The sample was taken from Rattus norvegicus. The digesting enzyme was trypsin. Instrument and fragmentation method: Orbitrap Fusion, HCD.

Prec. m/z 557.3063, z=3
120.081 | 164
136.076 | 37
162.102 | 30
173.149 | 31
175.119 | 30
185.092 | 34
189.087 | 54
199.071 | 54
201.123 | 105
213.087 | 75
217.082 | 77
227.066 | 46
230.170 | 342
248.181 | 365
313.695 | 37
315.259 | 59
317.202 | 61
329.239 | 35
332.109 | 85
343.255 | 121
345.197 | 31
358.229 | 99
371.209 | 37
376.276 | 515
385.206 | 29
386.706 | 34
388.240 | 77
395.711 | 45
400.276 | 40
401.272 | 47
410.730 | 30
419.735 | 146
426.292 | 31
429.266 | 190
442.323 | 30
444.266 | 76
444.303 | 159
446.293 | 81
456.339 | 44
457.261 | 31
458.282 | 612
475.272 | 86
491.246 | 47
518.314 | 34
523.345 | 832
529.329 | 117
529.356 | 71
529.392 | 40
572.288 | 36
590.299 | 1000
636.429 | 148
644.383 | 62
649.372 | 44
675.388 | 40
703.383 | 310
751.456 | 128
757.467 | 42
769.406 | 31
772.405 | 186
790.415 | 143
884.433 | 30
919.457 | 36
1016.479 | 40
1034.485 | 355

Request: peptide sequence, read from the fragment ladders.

Precursor neutral mass is 1668.897 Da (m/z 557.3063, charge state 3+).

We read the y series from the C-terminus, starting from water plus a proton (19.018):
y1 376.276: +357.258 = K(+229.16)
y2 523.345: +147.069 = F
y3 636.429: +113.084 = L/I
y4 751.456: +115.027 = D
What is left from the last y ion to MH+: 918.45 = an open gap

b series, reading in from the N-terminus, initial value a proton (1.007):
b1 317.202: +316.195 = S with the terminal +229.16
b2 388.240: +71.038 = A
b3 475.272: +87.032 = S
b4 590.299: +115.027 = D
b5 703.383: +113.084 = L/I
b6 790.415: +87.032 = S
b7 919.457: +129.042 = E
b8 1034.485: +115.028 = D
From the last b ion to the whole peptide (MH+ - H2O): 617.41 = an open gap

Answer: the peptide is (tmt)-SASDLSEDLFK(tmt), with calculated mass 1668.898 Da. The steps do not tell L from I, so the letters chosen there are not shown by the ladders.

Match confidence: 99%
Matched peaks:
120.081 → Imm-F
189.087 → internal-SE-CO
199.071 → internal-SE-H2O
201.123 → internal-LS
217.082 → internal-SE
230.170 → whole tag
317.202 → b1+
332.109 → internal-SED
376.276 → y1+
388.240 → b2+
457.261 → b3-H2O+
475.272 → b3+
523.345 → y2+
572.288 → b4-H2O+
590.299 → b4+
636.429 → y3+
675.388 → a5+
703.383 → b5+
751.456 → y4+
772.405 → b6-H2O+
790.415 → b6+
919.457 → b7+
1016.479 → b8-H2O+
1034.485 → b8+